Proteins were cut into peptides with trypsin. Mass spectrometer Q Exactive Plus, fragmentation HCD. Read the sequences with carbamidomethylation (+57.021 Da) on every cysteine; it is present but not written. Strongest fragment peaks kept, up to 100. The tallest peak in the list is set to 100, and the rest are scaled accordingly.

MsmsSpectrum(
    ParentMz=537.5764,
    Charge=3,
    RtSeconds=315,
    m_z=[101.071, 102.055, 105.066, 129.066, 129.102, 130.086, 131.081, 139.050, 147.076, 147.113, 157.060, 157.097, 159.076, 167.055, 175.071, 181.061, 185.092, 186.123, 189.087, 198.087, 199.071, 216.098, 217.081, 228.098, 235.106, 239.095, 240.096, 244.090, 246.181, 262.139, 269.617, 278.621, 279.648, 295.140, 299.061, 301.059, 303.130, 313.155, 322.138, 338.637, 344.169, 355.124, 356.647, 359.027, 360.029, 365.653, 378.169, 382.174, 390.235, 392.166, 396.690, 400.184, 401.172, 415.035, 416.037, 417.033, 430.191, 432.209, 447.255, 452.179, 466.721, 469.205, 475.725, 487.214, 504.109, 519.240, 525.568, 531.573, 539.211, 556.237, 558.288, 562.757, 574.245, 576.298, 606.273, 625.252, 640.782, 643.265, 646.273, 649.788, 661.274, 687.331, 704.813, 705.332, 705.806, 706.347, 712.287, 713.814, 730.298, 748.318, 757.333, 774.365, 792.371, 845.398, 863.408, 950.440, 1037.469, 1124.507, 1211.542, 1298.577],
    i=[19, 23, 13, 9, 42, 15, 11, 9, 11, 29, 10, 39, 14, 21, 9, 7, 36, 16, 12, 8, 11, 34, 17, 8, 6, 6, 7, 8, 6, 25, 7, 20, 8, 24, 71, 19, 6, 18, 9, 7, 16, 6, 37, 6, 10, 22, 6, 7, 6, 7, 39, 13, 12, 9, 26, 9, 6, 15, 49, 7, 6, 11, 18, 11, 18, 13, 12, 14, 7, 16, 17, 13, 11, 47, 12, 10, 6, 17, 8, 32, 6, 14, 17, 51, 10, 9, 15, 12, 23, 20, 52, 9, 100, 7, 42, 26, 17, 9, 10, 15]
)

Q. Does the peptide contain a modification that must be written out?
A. None to report.

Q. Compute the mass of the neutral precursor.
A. Neutral mass: 1609.707 Da; formula: (m/z − 1.00728) × 3.

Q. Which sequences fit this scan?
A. PSQSSSSSASEEGKDK
Certainty: 0.99

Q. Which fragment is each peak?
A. 101.071 [imm. Q], 102.055 [imm. E], 129.102 [y1-H2O], 130.086 [y1-NH3], 131.081 [internal-SA-CO], 147.076 [internal-SS-CO], 147.113 [y1], 157.060 [internal-SS-H2O], 157.097 [a2], 159.076 [internal-SA], 175.071 [internal-SS], 185.092 [b2], 186.123 [internal-GK], 189.087 [internal-SE-CO], 198.087 [internal-SQ-H2O], 199.071 [internal-SE-H2O], 216.098 [internal-SQ], 217.081 [internal-SE], 262.139 [y2], 279.648 [y5-H2O^2+], 295.140 [b3-H2O], 303.130 [internal-SQS], 344.169 [y6-H2O^2+], 382.174 [b4-H2O], 390.235 [y3], 396.690 [y7^2+], 400.184 [b4], 430.191 [internal-EGKD], 432.209 [y8^2+], 447.255 [y4], 466.721 [y9-H2O^2+], 469.205 [b5-H2O], 475.725 [y9^2+], 487.214 [b5], 519.240 [y10^2+], 531.573 [p-H2O^3+], 556.237 [b6-H2O], 558.288 [y5-H2O], 562.757 [y11^2+], 574.245 [b6], 576.298 [y5], 606.273 [y12^2+], 640.782 [y13-H2O^2+], 643.265 [b7-H2O], 649.788 [y13^2+], 661.274 [b7], 687.331 [y6-H2O], 704.813 [y14-H2O^2+], 713.814 [y14^2+], 730.298 [b8-H2O], 757.333 [y15^2+], 774.365 [y7-H2O], 792.371 [y7], 845.398 [y8-H2O], 863.408 [y8], 950.440 [y9], 1037.469 [y10], 1124.507 [y11], 1211.542 [y12], 1298.577 [y13]

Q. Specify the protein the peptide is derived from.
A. TPX2 C-terminal domain-containing protein (AXG93_517s1340, A0A176VI50), residues 574 to 589.

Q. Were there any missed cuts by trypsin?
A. 1 altogether: after K14.

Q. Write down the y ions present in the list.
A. y1, y2, y3, y4, y5, y7, y8, y9, y10, y11, y12, y13, y14 and y15.

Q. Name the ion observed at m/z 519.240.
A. The peak at m/z 519.240 comes from y10^2+, that is, the last 10 residues (SSASEEGKDK), charge 2+.